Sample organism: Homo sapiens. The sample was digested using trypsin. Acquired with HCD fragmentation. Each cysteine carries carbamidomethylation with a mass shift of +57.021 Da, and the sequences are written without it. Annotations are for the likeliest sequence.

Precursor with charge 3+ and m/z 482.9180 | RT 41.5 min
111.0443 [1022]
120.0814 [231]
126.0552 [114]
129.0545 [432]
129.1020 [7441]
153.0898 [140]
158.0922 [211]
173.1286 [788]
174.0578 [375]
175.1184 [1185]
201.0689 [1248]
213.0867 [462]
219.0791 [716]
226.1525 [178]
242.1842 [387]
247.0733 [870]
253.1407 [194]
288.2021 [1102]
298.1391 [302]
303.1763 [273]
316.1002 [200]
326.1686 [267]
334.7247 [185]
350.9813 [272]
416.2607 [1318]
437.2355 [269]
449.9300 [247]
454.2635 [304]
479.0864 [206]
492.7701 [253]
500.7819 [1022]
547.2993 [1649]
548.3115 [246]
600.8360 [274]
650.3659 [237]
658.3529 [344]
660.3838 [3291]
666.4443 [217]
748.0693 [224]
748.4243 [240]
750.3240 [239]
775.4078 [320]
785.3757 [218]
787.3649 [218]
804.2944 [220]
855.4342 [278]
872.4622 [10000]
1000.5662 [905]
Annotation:
- y1, 175.1184
- y2, 288.2021
- y3, 416.2607
- y4, 547.2993
- y5, 660.3838
- y6, 775.4078
- y7, 872.4622
- y8, 1000.5662
- y8^2, 500.7819
- y10^2, 600.8360
- y11^2, 658.3529
- b2, 247.0733
- b7, 787.3649
- y1-NH3, 158.0922
- y7-NH3, 855.4342
- a2, 219.0791
- internal PD, 213.0867
- internal KP, 226.1525
- internal LK, 242.1842
- internal PDL, 326.1686
- internal LKPD, 454.2635
ID: MN(deam)SLKPDLMQLR
Match confidence: 0.99
Modifications: deamidation on N2 | Calculated mass: 1445.7371 Da | Protein: Phosphatidylinositol 3-kinase regulatory subunit beta (PIK3R2, O00459) | Position in protein: 560-571 | Organism: Homo sapiens | Residues the ladder does not order: S3-L4